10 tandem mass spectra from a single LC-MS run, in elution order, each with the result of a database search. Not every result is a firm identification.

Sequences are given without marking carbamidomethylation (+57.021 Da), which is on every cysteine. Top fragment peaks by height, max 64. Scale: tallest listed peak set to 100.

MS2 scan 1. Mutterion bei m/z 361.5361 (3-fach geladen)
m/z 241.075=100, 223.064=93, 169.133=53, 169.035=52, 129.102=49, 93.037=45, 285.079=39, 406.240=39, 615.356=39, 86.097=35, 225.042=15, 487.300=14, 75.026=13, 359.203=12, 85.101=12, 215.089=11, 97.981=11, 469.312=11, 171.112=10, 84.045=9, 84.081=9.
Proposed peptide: DGVPVQKPSR
Certainty: 90%
Backbone bonds with an ion: 4 of 9; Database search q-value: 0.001; Protein's organism: Caenorhabditis elegans
Fragment matches: Q-NH3 immonium (84.045) | K-NH3 immonium (84.081) | y3 (359.203) | y7++ (406.240) | y4 (487.300) | y5 (615.356)

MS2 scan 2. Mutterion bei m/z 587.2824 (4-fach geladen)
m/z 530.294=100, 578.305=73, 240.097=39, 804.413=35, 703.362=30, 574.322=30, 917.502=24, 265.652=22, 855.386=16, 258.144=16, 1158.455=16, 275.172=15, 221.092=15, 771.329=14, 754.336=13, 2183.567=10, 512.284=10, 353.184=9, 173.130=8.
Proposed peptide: RPGTEDDEEEKQTTSIPGTQK
Certainty: 60%
Alternative assignments: none of these (40%)
Fragment matches: y2-NH3 (258.144) | y5++ (265.652) | y2 (275.172) | y5-H2O (512.284) | y5 (530.294) | b7 (771.329) | b10 (1158.455)
Likely co-fragmented peptide: QQLTEAEVQK, 2+, precursor 587.31. Ions: y5 (574.322) | y6 (703.362) | y7 (804.413) | y8 (917.502)

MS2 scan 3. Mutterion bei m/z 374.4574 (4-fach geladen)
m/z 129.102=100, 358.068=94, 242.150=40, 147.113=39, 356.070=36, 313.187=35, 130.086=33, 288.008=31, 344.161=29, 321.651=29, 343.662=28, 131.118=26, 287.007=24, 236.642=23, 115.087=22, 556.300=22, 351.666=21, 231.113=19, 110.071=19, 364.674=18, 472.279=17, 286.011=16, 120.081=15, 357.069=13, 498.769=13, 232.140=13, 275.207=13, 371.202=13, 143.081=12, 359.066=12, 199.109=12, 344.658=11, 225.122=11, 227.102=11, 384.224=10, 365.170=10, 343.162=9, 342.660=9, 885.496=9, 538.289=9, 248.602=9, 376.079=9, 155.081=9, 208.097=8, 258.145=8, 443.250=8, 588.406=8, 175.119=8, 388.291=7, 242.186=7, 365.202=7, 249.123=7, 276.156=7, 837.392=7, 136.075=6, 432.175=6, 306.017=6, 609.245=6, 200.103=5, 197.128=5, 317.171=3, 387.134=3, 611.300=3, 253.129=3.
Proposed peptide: LQAAPECHSLLKK
Certainty: 99%
Backbone bonds with an ion: 8 of 12; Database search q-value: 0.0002; Protein's organism: Caenorhabditis elegans
Fragment matches: H immonium (110.071) | y1-H2O (129.102) | y1-NH3 (130.086) | y1 (147.113) | b2-NH3 (225.122) | b2 (242.150) | y2 (275.207) | b3 (313.187) | y9+++ (371.202) | b4 (384.224) | internal PEC (387.134) | y3 (388.291) | y7++ (443.250) | y8-H2O++ (498.769) | y9++ (556.300) | y5 (588.406) | y7 (885.496)

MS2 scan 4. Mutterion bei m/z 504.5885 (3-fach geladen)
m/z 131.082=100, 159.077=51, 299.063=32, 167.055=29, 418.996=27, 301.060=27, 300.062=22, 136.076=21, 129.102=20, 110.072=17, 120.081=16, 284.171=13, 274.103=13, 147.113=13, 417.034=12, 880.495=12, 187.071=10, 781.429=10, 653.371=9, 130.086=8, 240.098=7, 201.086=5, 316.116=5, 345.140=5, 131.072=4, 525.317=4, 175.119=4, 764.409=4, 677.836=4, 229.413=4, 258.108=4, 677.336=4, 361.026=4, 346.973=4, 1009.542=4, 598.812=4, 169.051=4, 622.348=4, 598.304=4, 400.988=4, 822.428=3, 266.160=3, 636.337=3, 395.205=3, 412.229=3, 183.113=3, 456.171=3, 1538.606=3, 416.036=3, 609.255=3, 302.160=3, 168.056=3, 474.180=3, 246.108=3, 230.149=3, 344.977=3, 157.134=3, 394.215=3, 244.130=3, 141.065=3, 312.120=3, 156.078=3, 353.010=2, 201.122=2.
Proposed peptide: SASADAEVQQLQHK
Certainty: 99%
Backbone bonds with an ion: 11 of 13; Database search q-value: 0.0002; Protein's organism: Caenorhabditis elegans
Fragment matches: H immonium (110.072) | y1-H2O (129.102) | y1-NH3 (130.086) | a2 (131.082) | b2-H2O (141.065) | y1 (147.113) | b2 (159.077) | internal AD (187.071) | internal AE (201.086) | b3 (246.108) | internal ADA (258.108) | y2-H2O (266.160) | internal SAD (274.103) | y2 (284.171) | internal ASAD (345.140) | y3-NH3 (395.205) | y3 (412.229) | y4 (525.317) | y10++ (598.304) | y5-NH3 (636.337) | y5 (653.371) | y12++ (677.336) | y12++ iso1 (677.836) | y6-NH3 (764.409) | y6 (781.429) | y7 (880.495) | y8 (1009.542)

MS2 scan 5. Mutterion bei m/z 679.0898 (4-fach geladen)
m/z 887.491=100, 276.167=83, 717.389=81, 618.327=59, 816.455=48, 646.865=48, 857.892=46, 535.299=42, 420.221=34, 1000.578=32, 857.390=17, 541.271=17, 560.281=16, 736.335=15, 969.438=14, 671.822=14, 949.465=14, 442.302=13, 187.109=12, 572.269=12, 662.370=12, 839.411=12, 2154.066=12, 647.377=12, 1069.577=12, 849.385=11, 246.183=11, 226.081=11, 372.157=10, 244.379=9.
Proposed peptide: RAPTDEEKASEQENQLAVVNLDTR
Certainty: 90%
Backbone bonds with an ion: 9 of 23; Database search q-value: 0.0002; Protein's organism: Caenorhabditis elegans
Fragment matches: y2 (276.167) | b5 (541.271) | y5 (618.327) | b12++ (671.822) | y6 (717.389) | b13++ (736.335) | y7 (816.455) | b15++ (857.390) | y8 (887.491) | b17++ (949.465) | y9 (1000.578)

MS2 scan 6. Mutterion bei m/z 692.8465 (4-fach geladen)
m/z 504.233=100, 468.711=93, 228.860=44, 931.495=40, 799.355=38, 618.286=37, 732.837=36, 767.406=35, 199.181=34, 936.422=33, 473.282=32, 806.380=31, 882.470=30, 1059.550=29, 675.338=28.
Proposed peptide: EGERPTEHAVEVEFVEGSANKAQVR
Certainty: 90%
Backbone bonds with an ion: 6 of 24; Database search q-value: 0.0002; Protein's organism: Caenorhabditis elegans
Fragment matches: b8++ (468.711) | y4 (473.282) | b9++ (504.233) | b11++ (618.286) | y14++ (767.406) | b7 (799.355) | b8 (936.422) | y10 (1059.550)

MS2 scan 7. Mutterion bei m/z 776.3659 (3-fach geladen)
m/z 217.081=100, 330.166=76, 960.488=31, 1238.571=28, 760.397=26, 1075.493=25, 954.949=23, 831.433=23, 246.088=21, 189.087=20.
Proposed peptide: TDLATACKLDYDEAANEWLK
Certainty: 90%
Backbone bonds with an ion: 7 of 19; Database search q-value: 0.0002; Protein's organism: Caenorhabditis elegans
Fragment matches: a2 (189.087) | b2 (217.081) | b3 (330.166) | y6 (760.397) | y7 (831.433) | y16-H2O++ (954.949) | y8 (960.488) | y9 (1075.493) | y10 (1238.571)

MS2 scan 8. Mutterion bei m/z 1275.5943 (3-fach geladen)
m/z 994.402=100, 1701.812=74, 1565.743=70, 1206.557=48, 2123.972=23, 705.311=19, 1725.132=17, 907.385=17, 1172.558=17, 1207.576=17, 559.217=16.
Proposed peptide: ITNMAPAAGHLSSSSLYPACETPYVLVSSDNDDSVR
Certainty: 60%
Alternative assignments: none of these (40%)
Fragment matches: internal PACET (559.217) | y6 (705.311) | y8 (907.385) | y9 (994.402) | y11 (1206.557) | y14 (1565.743) | b17 (1701.812) | y19 (2123.972)

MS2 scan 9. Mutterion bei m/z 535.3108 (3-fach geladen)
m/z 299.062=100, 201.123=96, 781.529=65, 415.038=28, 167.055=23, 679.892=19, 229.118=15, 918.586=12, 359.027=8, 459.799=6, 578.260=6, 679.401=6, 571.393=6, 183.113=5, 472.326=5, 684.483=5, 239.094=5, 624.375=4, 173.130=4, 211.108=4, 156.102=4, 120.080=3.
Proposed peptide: DLQETVHPLVAILR
Certainty: 99%
Backbone bonds with an ion: 7 of 13; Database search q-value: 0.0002; Protein's organism: Caenorhabditis elegans
Fragment matches: a2 (201.123) | b2-H2O (211.108) | b2 (229.118) | y8++ (459.799) | y4 (472.326) | y5 (571.393) | y11++ (624.375) | y12-H2O++ (679.401) | y12-NH3++ (679.892) | y6 (684.483) | y7 (781.529) | y8 (918.586)

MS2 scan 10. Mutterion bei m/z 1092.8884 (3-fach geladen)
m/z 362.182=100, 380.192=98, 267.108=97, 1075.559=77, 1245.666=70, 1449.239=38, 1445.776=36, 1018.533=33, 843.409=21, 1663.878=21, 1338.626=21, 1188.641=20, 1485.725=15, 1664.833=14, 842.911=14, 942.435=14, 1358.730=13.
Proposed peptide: HEIPGGQYTNLQFQAFSLGLGPQFDEVKR
Certainty: 90%
Backbone bonds with an ion: 12 of 28; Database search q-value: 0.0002; Protein's organism: Caenorhabditis elegans
Fragment matches: b2 (267.108) | b3-H2O (362.182) | b3 (380.192) | b15++ (842.911) | b15++ iso1 (843.409) | y8 (1018.533) | y9 (1075.559) | y10 (1188.641) | y11 (1245.666) | b12 (1338.626) | y12 (1358.730) | y13 (1445.776) | y26++ (1449.239) | b13 (1485.725) | y15 (1663.878)

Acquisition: The analysed material came from Caenorhabditis elegans. The study asks how C. elegans encodes a learned salt concentration, and seeks neuronal targets of the kinase PKC-1. Neuron-specific proteins were biotinylated by pan-neuronal TurboID and enriched with streptavidin. Total and phosphopeptide profiles were then compared between pkc-1 loss-of-function mutants and worms expressing gain-of-function pkc-1 pan-neuronally, in triplicate. Protein digestion was performed with trypsin. Tandem mass spectra were obtained on Q Exactive HF by means of HCD fragmentation.